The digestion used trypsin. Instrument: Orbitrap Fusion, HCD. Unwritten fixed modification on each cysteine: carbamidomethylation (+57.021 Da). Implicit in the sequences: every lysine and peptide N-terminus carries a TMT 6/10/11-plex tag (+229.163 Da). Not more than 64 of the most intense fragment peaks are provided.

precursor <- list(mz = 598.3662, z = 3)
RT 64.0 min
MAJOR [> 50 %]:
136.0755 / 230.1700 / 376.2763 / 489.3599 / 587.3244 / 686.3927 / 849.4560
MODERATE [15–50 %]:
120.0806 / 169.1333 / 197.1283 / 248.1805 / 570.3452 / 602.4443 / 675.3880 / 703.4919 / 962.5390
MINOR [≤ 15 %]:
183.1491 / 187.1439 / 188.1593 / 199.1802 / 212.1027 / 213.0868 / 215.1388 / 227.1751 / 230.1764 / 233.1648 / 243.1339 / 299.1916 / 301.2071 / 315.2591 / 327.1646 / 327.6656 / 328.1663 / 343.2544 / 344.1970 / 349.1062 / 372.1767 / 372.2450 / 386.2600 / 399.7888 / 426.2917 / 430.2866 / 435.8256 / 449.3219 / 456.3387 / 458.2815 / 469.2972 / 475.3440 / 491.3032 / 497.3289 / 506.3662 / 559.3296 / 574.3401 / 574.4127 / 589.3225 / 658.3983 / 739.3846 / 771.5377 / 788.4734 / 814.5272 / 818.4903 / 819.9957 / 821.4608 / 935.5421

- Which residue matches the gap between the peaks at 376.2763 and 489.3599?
  Spacing 113.0836 -> leucine or isoleucine (L/I), residue mass 113.0841.

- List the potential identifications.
  DLEVYLQTLLK, secure, 98%

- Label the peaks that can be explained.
  136.08 immonium Y | 187.14 internal-TL-CO | 197.13 internal-TL-H2O | 199.18 internal-LL-CO | 215.14 internal-TL | 227.18 internal-LL | 230.17 intact tag | 243.13 internal-LE | 376.28 y(1) | 430.29 a(2) | 458.28 b(2) | 489.36 y(2) | 559.33 a(3) | 587.32 b(3) | 602.44 y(3) | 658.40 a(4) | 686.39 b(4) | 703.49 y(4) | 814.53 y(5)-NH3 | 821.46 a(5) | 849.46 b(5) | 962.54 b(6)

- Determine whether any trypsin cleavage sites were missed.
  None present.

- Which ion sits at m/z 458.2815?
  That's b(2) at m/z 458.2815, in other words the first 2 residues (DL), charge 1+.

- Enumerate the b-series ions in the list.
  b2, b3, b4, b5 and b6.